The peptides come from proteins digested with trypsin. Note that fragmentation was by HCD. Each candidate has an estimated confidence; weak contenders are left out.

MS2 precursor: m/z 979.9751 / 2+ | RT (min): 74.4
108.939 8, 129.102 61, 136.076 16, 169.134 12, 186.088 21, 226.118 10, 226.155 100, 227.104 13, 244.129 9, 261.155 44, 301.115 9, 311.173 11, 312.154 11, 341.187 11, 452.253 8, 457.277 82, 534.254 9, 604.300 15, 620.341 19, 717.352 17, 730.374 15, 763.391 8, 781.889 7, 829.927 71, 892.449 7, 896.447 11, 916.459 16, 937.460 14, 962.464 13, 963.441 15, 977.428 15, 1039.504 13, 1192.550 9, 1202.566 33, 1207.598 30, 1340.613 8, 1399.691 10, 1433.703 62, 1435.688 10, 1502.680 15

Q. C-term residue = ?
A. Lysine, symbol K.

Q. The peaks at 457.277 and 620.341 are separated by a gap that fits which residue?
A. Between the peaks lies a gap of 163.064, matching tyrosine (Y), for which the residue mass is 163.063.

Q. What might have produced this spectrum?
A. NADPKPEPVDEFYPVNK
How sure: 99%
Alternative assignments: none

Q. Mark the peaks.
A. 129.102 = y1-H2O | 136.076 = Y immonium | 186.088 = b2 | 226.155 = int(PK) | 227.104 = int(PE) | 244.129 = y2-NH3 | 261.155 = y2 | 301.115 = b3 | 311.173 = int(PVN) | 312.154 = int(PVD) | 452.253 = int(PKPE) | 457.277 = y4 | 604.300 = y10^2 | 620.341 = y5 | 717.352 = y12^2 | 829.927 = y14^2 | 896.447 = y7 | 1192.550 = b11 | 1207.598 = y10 | 1433.703 = y12 | 1502.680 = b13

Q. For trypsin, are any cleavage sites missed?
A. No site was missed.

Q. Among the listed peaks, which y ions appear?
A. y2, y4, y5, y7, y10, y12 and y14.

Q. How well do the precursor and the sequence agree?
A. That is an error of -3.3 ppm, since the calculated m/z is 979.9784.